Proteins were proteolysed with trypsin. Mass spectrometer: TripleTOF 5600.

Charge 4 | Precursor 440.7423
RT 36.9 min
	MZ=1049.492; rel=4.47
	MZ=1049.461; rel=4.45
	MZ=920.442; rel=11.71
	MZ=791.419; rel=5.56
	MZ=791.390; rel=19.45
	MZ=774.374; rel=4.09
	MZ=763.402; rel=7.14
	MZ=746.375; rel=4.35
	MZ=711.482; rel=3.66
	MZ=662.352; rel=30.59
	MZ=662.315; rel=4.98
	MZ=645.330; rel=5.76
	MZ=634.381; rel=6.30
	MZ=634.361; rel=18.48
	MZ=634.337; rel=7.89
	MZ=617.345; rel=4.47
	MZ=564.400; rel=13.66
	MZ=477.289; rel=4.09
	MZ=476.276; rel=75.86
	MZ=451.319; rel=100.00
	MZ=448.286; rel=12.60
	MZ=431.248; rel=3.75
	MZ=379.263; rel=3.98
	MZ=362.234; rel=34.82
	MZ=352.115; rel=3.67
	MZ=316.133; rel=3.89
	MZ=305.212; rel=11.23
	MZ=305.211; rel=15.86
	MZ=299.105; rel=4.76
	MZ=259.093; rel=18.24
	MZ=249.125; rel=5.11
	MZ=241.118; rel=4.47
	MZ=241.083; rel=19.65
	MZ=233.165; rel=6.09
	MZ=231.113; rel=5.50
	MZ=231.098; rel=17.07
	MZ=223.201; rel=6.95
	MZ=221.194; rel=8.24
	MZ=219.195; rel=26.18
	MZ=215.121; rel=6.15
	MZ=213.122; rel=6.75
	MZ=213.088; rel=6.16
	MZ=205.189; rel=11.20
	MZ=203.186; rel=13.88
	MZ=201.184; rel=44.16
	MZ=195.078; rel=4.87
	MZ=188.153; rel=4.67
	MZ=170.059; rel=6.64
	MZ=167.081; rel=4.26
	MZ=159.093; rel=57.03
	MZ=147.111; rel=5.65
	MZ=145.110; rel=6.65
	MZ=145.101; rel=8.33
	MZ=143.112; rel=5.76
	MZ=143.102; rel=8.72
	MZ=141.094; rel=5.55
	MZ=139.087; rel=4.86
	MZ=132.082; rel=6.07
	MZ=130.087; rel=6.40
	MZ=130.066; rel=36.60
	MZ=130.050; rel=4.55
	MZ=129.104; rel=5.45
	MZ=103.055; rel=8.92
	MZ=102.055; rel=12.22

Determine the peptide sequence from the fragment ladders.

Taking the precursor at m/z 440.7423 with its charge of 4+, we get a neutral mass of 1758.940 Da.

Series: y; read from: C-terminus; start: water plus a proton (19.018):
y1 451.319: +432.301 = K(+304.21)
y2 564.400: +113.081 = L/I
y3 711.482: +147.082 = F
What remains between the final y ion and the whole peptide (MH+)? 1048.47 = a stretch that the mass alone does not identify

b ions: N-terminus first, starting mass one proton (1.007):
b1 362.234: +361.227 = G with the terminal +304.21
b2 476.276: +114.042 = N
b3 662.352: +186.076 = W
b4 791.390: +129.038 = E
b5 920.442: +129.052 = E
b6 1049.492: +129.050 = E
From the last b ion to the whole peptide (MH+ - H2O): 692.44 = a stretch that the mass alone does not identify

Result: [iTRAQ8plex]-GNWEEEFIK[iTRAQ8plex], 1758.940 Da (calculated). The masses do not tell L from I, so that choice is not read from the ladders.

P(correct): 0.99
Peak identities:
| m/z | ion |
|---|---|
| 451.319 | y1 |
| 476.276 | b2 |
| 159.093 | Imm-W |
| 362.234 | b1 |
| 662.352 | b3 |
| 241.083 | internal-EE-H2O |
| 791.390 | b4 |
| 634.361 | a3 |
| 259.093 | internal-EE |
| 231.098 | internal-EE-CO |
| 564.400 | y2 |
| 448.286 | a2 |
| 102.055 | Imm-E |
| 920.442 | b5 |
| 305.212 | whole tag |
| 634.337 | y7-NH3 2+ |
| 763.402 | a4 |
| 645.330 | b3-NH3 |
| 1049.492 | b6 |
| 774.374 | b4-NH3 |
| 711.482 | y3 |